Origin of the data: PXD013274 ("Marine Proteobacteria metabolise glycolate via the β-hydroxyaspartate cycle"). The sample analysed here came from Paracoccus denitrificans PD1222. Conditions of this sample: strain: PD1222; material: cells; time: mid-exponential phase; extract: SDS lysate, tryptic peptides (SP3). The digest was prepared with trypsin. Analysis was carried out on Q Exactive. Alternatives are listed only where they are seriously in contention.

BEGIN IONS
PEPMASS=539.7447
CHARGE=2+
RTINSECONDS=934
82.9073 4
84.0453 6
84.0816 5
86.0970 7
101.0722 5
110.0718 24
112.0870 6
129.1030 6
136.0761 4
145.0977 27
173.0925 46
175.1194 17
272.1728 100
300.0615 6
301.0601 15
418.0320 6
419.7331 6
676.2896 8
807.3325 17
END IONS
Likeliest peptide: TAVMDSSDPR
Certainty: 0.90
Modified residues: none; Chemical formula: C42H71N13O18S; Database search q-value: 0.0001; From protein: Reverse transcriptase domain-containing protein (Pden_0447, A1AZ67); Species: Paracoccus denitrificans; Residues whose order the peaks leave open: T1-A2, V3-M4, D5-D8
Ion assignments:
175.1194,y1 +R
272.1728,y2 +P
676.2896,y6
173.0925,b2 +TA
145.0977,a2
112.0870,R-NH3 immonium